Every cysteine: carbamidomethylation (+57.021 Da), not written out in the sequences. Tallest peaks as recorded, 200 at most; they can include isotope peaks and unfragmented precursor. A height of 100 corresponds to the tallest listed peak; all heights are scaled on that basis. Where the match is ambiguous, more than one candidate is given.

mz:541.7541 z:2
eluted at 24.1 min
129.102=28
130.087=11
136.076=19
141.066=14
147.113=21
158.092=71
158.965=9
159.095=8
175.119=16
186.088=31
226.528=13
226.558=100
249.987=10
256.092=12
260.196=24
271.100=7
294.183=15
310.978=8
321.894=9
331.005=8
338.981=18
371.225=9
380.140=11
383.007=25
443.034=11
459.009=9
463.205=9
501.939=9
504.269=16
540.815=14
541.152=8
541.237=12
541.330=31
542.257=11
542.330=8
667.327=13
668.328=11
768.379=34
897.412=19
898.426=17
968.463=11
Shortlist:
- NAETYDELK (high, 99%)
Mods: none
Molecular formula: C46H71N11O19
Precursor mass error: +0.8 ppm
Backbone bonds with an ion: 7 of 8
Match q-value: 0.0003
Protein match: 26S proteasome regulatory subunit RPN2 (FOMPIDRAFT_87589, S8EID3)
Stretches of unproven order: D6-E7
Assigned peaks:
ion	m/z
y(1)-H2O	129.102
y(1)-NH3	130.087
immonium Y	136.076
y(1)	147.113
a(2)	158.092
a(2) M+1	159.095
b(2)	186.088
y(2)	260.196
y(3)-H2O	371.225
y(4)	504.269
y(5)	667.327
y(5) M+1	668.328
y(6)	768.379
y(7)	897.412
y(8)	968.463

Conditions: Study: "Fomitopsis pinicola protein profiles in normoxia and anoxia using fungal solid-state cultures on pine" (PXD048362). The biological source of the sample is Fomitopsis pinicola. Digested with trypsin. Spectra were acquired on Orbitrap Exploris 480.